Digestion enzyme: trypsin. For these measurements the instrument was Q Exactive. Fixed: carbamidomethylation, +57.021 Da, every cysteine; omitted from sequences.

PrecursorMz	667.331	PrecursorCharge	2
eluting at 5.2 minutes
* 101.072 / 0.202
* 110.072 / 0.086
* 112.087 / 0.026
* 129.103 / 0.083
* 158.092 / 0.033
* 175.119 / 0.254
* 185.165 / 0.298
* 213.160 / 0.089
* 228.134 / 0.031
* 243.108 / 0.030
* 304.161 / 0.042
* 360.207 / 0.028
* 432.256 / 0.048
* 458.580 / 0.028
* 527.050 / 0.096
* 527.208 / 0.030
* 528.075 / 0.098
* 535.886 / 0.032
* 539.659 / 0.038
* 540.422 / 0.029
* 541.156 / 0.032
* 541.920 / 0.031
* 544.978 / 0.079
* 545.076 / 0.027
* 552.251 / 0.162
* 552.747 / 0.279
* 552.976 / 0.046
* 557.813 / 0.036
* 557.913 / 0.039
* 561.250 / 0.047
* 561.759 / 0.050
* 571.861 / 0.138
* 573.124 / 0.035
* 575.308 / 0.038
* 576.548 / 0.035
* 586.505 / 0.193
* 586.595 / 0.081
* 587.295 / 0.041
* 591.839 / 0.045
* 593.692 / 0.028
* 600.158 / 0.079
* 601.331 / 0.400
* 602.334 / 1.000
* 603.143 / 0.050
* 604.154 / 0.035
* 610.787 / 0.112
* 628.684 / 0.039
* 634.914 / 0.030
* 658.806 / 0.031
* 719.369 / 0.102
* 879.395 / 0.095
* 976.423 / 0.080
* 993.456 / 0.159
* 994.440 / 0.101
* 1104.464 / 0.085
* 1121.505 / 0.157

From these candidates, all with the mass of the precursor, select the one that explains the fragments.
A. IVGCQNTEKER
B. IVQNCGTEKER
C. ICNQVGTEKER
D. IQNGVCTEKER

Choice B (IVQNCGTEKER). b and y ions matched to peaks: 7 for A, 9 for B, 5 for C and 4 for D.

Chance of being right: 99%
Fragment ions: 101.072 [Imm-Q], 112.087 [Imm-R-17], 158.092 [y1-17], 175.119 [y1], 185.165 [a2], 213.160 [b2], 304.161 [y2], 432.256 [y3], 552.251 [y9-18^2], 552.747 [y9-17^2], 561.250 [y9^2], 610.787 [y10^2], 719.369 [y6], 879.395 [y7], 976.423 [y8-17], 1121.505 [y9]